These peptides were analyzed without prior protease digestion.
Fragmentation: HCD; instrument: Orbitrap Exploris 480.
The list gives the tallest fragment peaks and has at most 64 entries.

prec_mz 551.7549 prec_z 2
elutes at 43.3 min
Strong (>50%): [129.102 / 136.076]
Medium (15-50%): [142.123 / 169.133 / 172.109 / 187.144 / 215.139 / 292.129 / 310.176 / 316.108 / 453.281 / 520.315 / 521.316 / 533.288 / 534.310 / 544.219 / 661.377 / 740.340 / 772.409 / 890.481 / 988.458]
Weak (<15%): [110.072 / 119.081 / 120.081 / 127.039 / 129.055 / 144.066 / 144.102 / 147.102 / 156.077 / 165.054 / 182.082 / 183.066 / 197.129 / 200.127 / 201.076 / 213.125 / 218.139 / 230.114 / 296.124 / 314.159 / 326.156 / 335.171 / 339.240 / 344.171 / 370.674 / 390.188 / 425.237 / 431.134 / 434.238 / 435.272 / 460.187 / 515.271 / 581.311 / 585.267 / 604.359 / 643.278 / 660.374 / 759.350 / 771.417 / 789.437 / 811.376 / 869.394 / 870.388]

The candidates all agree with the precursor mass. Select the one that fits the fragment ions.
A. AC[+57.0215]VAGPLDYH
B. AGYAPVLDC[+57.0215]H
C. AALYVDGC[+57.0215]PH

B
Matched b and y fragment ions: 1 for A, 8 for B and 1 for C.

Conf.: 0.99
What each peak is: 110.072 (imm H), 136.076 (imm Y), 156.077 (y1), 292.129 (b3), 316.108 (y2), 370.674 (y6++), 425.237 (internal PVLD), 431.134 (y3), 544.219 (y4), 585.267 (internal PVLDC[+57.0215]), 740.340 (y6), 811.376 (y7)